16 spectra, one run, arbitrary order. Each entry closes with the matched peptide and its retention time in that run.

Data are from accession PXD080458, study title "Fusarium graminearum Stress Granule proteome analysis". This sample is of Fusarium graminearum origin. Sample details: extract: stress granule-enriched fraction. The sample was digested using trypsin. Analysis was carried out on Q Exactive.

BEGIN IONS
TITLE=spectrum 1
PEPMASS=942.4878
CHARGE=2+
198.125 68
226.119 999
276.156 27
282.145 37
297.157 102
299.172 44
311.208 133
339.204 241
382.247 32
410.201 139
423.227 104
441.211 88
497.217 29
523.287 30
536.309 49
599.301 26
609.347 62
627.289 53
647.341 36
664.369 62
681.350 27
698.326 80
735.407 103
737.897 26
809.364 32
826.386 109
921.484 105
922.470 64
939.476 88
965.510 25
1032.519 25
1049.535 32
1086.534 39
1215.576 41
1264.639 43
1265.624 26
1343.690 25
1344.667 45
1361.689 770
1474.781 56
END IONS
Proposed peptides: {"[Acetyl]-AAPQIPSQQWAQIFEK": 0.99}
Peaks accounted for: int PQ-CO (198.125), int PQ (226.119), y2 (276.156), b3 (282.145), int APQ (297.157), int PQI (339.204), b4 (410.201), y3 (423.227), int PSQQ (441.211), b5 (523.287), y4 (536.309), int PSQQW (627.289), y5-NH3 (647.341), y5 (664.369), y11 2+ (681.350), int PSQQWA (698.326), y6 (735.407), y12 2+ (737.897), y7 (921.484), y8-NH3 (1032.519), y8 (1049.535), y10 (1264.639), y11-H2O (1343.690), y11-NH3 (1344.667), y11 (1361.689), y12 (1474.781)
tR = 62.9 min

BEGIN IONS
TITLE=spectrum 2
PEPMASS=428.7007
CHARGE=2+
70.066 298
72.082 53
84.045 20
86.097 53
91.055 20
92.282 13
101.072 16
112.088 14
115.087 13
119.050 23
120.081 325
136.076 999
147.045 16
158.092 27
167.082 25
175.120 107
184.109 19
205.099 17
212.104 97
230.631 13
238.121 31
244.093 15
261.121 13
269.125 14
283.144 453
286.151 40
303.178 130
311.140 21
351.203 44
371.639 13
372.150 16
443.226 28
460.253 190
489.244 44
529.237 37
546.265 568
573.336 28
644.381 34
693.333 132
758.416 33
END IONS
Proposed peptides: {"YFGGEQR": 0.99}
Peaks accounted for: imm(E-H2O) (84.045), imm(Q) (101.072), imm(R-NH3) (112.088), imm(F) (120.081), imm(Y) (136.076), y1-NH3 (158.092), y1 (175.120), int FG (205.099), int GGE (244.093), a2 (283.144), y2-NH3 (286.151), y2 (303.178), b2 (311.140), int GGEQ (372.150), y4 (489.244), y5-NH3 (529.237), y5 (546.265), y6 (693.333)
tR = 17.3 min

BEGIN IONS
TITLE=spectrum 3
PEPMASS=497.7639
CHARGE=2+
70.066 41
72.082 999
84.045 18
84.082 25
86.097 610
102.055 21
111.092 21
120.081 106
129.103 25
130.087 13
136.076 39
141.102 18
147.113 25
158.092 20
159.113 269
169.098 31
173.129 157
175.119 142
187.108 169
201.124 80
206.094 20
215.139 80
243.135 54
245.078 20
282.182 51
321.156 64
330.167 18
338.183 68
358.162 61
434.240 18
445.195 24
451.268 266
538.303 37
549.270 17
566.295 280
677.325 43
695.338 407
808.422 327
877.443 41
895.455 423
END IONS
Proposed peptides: {"VSLEDIYR": 0.99}
Peaks accounted for: imm(V) (72.082), imm(E-H2O) (84.045), imm(L/I) (86.097), imm(E) (102.055), imm(Y) (136.076), y1-NH3 (158.092), a2 (159.113), b2-H2O (169.098), int SL-CO (173.129), y1 (175.119), b2 (187.108), int SL (201.124), int LE-CO (215.139), int LE (243.135), int ED (245.078), b3-H2O (282.182), y2-NH3 (321.156), int SLE (330.167), y2 (338.183), int LED (358.162), y3-NH3 (434.240), int SLED (445.195), y3 (451.268), y4-NH3 (549.270), y4 (566.295), y5-H2O (677.325), y5 (695.338), y6 (808.422), y7-H2O (877.443), y7 (895.455)
tR = 41.0 min

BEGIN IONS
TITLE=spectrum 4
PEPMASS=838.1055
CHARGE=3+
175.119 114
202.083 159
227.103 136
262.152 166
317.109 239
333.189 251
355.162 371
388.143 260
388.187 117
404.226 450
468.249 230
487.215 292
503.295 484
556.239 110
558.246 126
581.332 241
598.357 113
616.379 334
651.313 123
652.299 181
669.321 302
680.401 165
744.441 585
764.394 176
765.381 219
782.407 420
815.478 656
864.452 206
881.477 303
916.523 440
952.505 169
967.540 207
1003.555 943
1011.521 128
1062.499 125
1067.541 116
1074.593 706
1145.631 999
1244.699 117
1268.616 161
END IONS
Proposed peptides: {"NSPEQLIVASNDVAASTAQLVAASR": 0.99}
Peaks accounted for: y1 (175.119), b2 (202.083), int PE (227.103), y2 (262.152), int SND (317.109), y3 (333.189), int PEQ (355.162), y4 (404.226), int PEQL (468.249), y5 (503.295), b5 (556.239), int PEQLI (581.332), y6 (616.379), b6-H2O (651.313), b6-NH3 (652.299), b6 (669.321), int PEQLIV (680.401), y7 (744.441), b7-H2O (764.394), b7-NH3 (765.381), b7 (782.407), y8 (815.478), b8-NH3 (864.452), b8 (881.477), y9 (916.523), b9 (952.505), y10 (1003.555), y11 (1074.593), y12 (1145.631), y13 (1244.699), b12 (1268.616)
tR = 62.8 min

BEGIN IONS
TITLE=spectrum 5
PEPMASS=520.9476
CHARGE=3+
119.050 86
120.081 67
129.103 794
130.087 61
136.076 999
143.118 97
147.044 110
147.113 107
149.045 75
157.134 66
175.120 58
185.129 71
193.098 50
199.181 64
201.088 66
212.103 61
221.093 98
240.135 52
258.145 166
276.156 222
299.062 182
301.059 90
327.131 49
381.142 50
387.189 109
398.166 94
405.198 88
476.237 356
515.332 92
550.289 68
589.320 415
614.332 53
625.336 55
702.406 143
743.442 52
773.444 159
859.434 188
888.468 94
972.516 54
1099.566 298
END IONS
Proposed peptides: {"YGLKPNDAILAEEK": 0.99}
Peaks accounted for: y1-H2O (129.103), y1-NH3 (130.087), imm(Y) (136.076), y1 (147.113), int AI-CO (157.134), int AI (185.129), a2 (193.098), int AE (201.088), int PN (212.103), b2 (221.093), y2-H2O (258.145), y2 (276.156), int PND (327.131), y3-H2O (387.189), int PNDA (398.166), y3 (405.198), y4 (476.237), y10 2+ (550.289), y5 (589.320), y11 2+ (614.332), y6 (702.406), y7 (773.444), b8 (859.434), y8 (888.468), b9 (972.516), y10 (1099.566)
tR = 34.1 min

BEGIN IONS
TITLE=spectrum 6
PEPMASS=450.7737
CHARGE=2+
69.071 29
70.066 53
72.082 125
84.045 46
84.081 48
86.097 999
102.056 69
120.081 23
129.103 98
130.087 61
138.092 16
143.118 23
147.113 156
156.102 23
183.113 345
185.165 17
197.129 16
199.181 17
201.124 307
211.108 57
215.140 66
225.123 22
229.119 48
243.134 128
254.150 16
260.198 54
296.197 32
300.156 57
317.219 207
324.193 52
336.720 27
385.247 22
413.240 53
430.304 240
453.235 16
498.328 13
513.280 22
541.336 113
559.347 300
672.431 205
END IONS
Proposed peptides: {"EVIELGLK": 0.99}
Peaks accounted for: imm(V) (72.082), imm(E-H2O) (84.045), imm(K-NH3) (84.081), imm(L/I) (86.097), a1 (102.056), y1-H2O (129.103), y1-NH3 (130.087), y1 (147.113), a2 (201.124), b2-H2O (211.108), int IE-CO (215.140), int IE-H2O (225.123), b2 (229.119), int IE (243.134), y2 (260.198), int ELG (300.156), y3 (317.219), b3-H2O (324.193), y6 2+ (336.720), int IELG (413.240), y4 (430.304), b4-H2O (453.235), y5-H2O (541.336), y5 (559.347), y6 (672.431)
tR = 41.3 min

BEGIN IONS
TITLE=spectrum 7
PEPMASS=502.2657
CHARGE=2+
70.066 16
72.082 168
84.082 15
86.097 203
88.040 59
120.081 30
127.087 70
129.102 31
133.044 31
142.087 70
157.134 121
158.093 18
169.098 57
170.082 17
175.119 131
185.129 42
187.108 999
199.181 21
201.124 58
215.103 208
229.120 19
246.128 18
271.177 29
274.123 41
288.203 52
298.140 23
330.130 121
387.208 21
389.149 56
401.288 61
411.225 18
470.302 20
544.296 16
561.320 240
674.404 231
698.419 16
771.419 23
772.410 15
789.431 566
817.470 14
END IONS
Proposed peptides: {"DVDLC[Carbamidomethyl]IIR": 0.99}
Peaks accounted for: imm(V) (72.082), imm(L/I) (86.097), a1 (88.040), imm(C(cam)) (133.044), y1-NH3 (158.093), y1 (175.119), a2 (187.108), int DL-CO (201.124), b2 (215.103), int DL (229.120), int LC[Carbamidomethyl]-CO (246.128), y2-NH3 (271.177), int LC[Carbamidomethyl] (274.123), y2 (288.203), b3 (330.130), int LC[Carbamidomethyl]I (387.208), int DLC[Carbamidomethyl] (389.149), y3 (401.288), y4-NH3 (544.296), y4 (561.320), y5 (674.404), y6-H2O (771.419), y6-NH3 (772.410), y6 (789.431)
tR = 44.8 min

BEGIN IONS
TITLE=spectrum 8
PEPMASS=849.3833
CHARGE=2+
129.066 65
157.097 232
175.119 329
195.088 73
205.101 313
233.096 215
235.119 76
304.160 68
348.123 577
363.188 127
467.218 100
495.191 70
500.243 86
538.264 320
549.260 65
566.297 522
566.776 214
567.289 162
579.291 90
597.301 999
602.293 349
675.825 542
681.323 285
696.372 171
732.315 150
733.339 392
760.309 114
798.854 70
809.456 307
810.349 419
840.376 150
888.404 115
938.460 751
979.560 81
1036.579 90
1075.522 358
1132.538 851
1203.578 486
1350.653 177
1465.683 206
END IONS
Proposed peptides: {"TMDFAGHKEDVYER": 0.99}
Peaks accounted for: int AG (129.066), y1 (175.119), int GH (195.088), a2 (205.101), b2 (233.096), y2 (304.160), b3 (348.123), b4 (495.191), y8 2+ (538.264), y4-NH3 (549.260), y4 (566.297), y9 2+ (566.776), y10 2+ (602.293), y11 2+ (675.825), y5 (681.323), a7 (732.315), y12 2+ (733.339), b7 (760.309), y13 2+ (798.854), p-H2O 2+ (840.376), b8 (888.404), y7 (938.460), y8 (1075.522), y9 (1132.538), y10 (1203.578), y11 (1350.653), y12 (1465.683)
tR = 26.4 min

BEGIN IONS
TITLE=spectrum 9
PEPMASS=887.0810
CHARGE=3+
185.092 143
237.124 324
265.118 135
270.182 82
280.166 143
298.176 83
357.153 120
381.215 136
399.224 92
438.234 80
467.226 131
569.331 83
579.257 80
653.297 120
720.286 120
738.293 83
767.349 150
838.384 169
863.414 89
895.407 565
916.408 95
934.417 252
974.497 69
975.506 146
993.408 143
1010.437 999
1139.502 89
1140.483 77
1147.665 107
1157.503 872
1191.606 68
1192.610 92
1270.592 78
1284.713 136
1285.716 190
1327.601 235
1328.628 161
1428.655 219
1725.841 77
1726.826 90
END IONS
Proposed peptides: {"TYADEASPVPSITGLFDGANWYER": 0.99}
Peaks accounted for: int SP (185.092), a2 (237.124), b2 (265.118), int PSI-H2O (280.166), int PSI (298.176), int SPVP (381.215), int PSIT (399.224), y3 (467.226), int PSITGL (569.331), y9 2+ (579.257), y4 (653.297), b7-H2O (720.286), b7 (738.293), y5 (767.349), y6 (838.384), y15 2+ (863.414), y7 (895.407), b9-H2O (916.408), b9 (934.417), y8-NH3 (993.408), y8 (1010.437), y9-H2O (1139.502), y9-NH3 (1140.483), y9 (1157.503), y10 (1270.592), y11 (1327.601), y12 (1428.655), y15 (1725.841)
tR = 65.1 min

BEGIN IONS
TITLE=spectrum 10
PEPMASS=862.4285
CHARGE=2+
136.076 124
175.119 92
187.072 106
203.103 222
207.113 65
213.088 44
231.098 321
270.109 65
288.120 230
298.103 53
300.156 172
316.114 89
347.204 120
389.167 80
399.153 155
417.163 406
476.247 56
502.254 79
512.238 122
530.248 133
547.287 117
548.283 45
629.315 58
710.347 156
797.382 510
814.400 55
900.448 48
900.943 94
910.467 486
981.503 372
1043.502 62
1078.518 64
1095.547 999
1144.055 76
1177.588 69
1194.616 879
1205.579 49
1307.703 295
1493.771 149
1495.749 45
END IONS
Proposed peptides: {"TEGEIVNALSYAEATR": 0.99}
Peaks accounted for: imm(Y) (136.076), y1 (175.119), int EG (187.072), a2 (203.103), b2-H2O (213.088), b2 (231.098), b3-H2O (270.109), b3 (288.120), int EGE-H2O (298.103), int GEI (300.156), int EGE (316.114), y3 (347.204), a4 (389.167), b4-H2O (399.153), b4 (417.163), y4 (476.247), a5 (502.254), b5-H2O (512.238), b5 (530.248), y5 (547.287), y10 2+ (548.283), b6 (629.315), y6 (710.347), y7 (797.382), b8 (814.400), y8 (910.467), y9 (981.503), y10-NH3 (1078.518), y10 (1095.547), b11 (1177.588), y11 (1194.616), y12 (1307.703), y14 (1493.771)
tR = 47.7 min

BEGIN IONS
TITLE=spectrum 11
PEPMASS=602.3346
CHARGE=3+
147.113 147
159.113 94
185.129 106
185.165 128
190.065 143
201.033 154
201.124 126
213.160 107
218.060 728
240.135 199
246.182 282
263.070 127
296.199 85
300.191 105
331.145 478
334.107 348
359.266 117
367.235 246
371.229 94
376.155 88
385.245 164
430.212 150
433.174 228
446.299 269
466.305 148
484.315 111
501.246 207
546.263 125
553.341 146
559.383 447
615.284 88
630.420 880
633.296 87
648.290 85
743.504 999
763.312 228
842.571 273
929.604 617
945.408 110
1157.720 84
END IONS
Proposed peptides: {"GC[Carbamidomethyl]IVAM[Oxidation]DLSVLALSIVK": 0.99}
Peaks accounted for: y1 (147.113), int LA (185.129), int IV-CO (185.165), a2 (190.065), int LS (201.124), int IV (213.160), b2 (218.060), y2 (246.182), int M[Oxidation]D (263.070), int LSV (300.191), b3 (331.145), int AM[Oxidation]D (334.107), y3 (359.266), int SVLA (371.229), int M[Oxidation]DL (376.155), int LALS (385.245), b4 (430.212), int VAM[Oxidation]D (433.174), y4 (446.299), b5 (501.246), y5 (559.383), y6 (630.420), b6 (648.290), y7 (743.504), b7 (763.312), y8 (842.571), y9 (929.604), b9-H2O (945.408), y11 (1157.720)
tR = 75.2 min

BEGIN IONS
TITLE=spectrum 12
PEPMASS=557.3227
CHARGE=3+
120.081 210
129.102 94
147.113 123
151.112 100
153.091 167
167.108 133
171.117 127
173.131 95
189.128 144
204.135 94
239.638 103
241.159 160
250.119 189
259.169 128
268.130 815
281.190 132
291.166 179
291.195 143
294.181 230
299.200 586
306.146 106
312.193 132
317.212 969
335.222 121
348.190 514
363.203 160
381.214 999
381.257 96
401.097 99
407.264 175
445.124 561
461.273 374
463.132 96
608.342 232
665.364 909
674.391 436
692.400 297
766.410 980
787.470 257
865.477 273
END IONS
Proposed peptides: {"[Acetyl]-PQIPITIVTGFLGSGK": 0.99}
Peaks accounted for: imm(F) (120.081), y1-H2O (129.102), y1 (147.113), y2 (204.135), b2-H2O (250.119), b2 (268.130), y3 (291.166), int PIT-H2O (294.181), int TGF (306.146), int PIT (312.193), y4 (348.190), b3-H2O (363.203), b3 (381.214), y5 (461.273), y6 (608.342), y7 (665.364), b6-H2O (674.391), b6 (692.400), y8 (766.410), b7-H2O (787.470), y9 (865.477)
tR = 72.4 min

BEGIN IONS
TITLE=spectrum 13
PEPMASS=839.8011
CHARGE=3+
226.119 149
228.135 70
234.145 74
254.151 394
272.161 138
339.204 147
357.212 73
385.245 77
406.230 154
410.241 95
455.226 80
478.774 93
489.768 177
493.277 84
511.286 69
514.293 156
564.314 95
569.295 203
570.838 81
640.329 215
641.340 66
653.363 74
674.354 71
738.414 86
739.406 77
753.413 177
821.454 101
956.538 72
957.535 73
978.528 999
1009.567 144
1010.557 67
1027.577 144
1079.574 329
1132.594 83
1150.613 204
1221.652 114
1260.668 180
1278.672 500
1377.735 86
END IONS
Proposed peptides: {"ASIINTASVVALVGAATPQLAYTASK": 0.99}
Peaks accounted for: int PQ (226.119), int IN (228.135), y2 (234.145), b3-H2O (254.151), b3 (272.161), int PQL (339.204), int ASVV (357.212), b4 (385.245), y4 (406.230), int PQLA (410.241), y9 2+ (489.768), y5 (569.295), y6 (640.329), b7-H2O (653.363), int PQLAYT (674.354), y7 (753.413), b10 (956.538), b10 isotope (957.535), y9 (978.528), b11-H2O (1009.567), b11-NH3 (1010.557), b11 (1027.577), y10 (1079.574), y11-H2O (1132.594), y11 (1150.613), y12 (1221.652), y13-H2O (1260.668), y13 (1278.672), y14 (1377.735)
tR = 68.7 min

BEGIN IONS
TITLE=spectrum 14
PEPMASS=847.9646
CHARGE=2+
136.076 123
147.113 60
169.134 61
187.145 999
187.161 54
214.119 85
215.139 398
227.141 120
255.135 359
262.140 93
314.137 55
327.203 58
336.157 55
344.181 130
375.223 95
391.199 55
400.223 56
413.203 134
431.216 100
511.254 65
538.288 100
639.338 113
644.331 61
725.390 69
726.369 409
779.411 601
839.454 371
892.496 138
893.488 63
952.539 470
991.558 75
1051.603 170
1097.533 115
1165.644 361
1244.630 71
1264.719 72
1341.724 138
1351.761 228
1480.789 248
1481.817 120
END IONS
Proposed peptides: {"TIESVNVIISTYLDK": 0.99}
Peaks accounted for: imm(Y) (136.076), y1 (147.113), a2 (187.145), int VN (214.119), b2 (215.139), y2 (262.140), int NVI (327.203), b3 (344.181), y3 (375.223), int SVNV (400.223), b4-H2O (413.203), b4 (431.216), y4 (538.288), y5 (639.338), b6 (644.331), b7-H2O (725.390), y6 (726.369), y7 (839.454), y8 (952.539), y9 (1051.603), y10 (1165.644), y11 (1264.719), y12 (1351.761), y13 (1480.789)
tR = 63.6 min

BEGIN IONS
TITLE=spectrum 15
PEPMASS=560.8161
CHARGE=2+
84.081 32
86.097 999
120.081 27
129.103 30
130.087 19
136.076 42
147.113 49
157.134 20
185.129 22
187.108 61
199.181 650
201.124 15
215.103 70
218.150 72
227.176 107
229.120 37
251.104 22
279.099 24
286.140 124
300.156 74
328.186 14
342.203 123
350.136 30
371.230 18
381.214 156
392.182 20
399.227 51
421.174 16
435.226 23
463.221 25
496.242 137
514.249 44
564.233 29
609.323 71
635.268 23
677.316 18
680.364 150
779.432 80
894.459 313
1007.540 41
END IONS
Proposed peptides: {"LIDVAIDYAK": 0.99}
Peaks accounted for: imm(K-NH3) (84.081), imm(L/I) (86.097), y1-H2O (129.103), y1-NH3 (130.087), imm(Y) (136.076), y1 (147.113), int AI-CO (157.134), int AI (185.129), int DV-CO (187.108), a2 (199.181), y2-NH3 (201.124), int DV (215.103), y2 (218.150), b2 (227.176), int ID (229.120), int DY-CO (251.104), int DY (279.099), int DVA (286.140), int AID (300.156), int IDV (328.186), b3 (342.203), int DYA (350.136), y3 (381.214), int IDY (392.182), int IDVA (399.227), int AIDY (463.221), y4 (496.242), y5 (609.323), y6 (680.364), y7 (779.432), y8 (894.459), y9 (1007.540)
tR = 43.0 min

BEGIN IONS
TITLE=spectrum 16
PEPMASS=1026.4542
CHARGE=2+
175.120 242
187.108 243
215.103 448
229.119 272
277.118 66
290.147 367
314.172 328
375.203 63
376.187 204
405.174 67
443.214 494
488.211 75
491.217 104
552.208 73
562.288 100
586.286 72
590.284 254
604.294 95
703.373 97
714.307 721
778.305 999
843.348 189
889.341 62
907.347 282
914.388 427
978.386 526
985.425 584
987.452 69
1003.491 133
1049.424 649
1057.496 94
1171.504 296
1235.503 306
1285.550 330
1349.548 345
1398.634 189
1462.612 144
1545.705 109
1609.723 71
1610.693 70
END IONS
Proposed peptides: {"DVVEFLNWAAEPEM[Oxidation]DDR": 0.99}
Peaks accounted for: y1 (175.120), a2 (187.108), b2 (215.103), int VE (229.119), int EF (277.118), y2 (290.147), b3 (314.172), int FLN (375.203), int VEF (376.187), y3 (405.174), b4 (443.214), y4-CH4SO (488.211), y4 (552.208), a5 (562.288), b5 (590.284), b6 (703.373), y6-CH4SO (714.307), y6 (778.305), y7-CH4SO (843.348), y7-H2O (889.341), y7 (907.347), y8-CH4SO (914.388), y8 (978.386), y9-CH4SO (985.425), b8 (1003.491), y9 (1049.424), b9-NH3 (1057.496), y10-CH4SO (1171.504), y10 (1235.503), y11-CH4SO (1285.550), y11 (1349.548), y12-CH4SO (1398.634), y13-CH4SO (1545.705)
tR = 62.1 min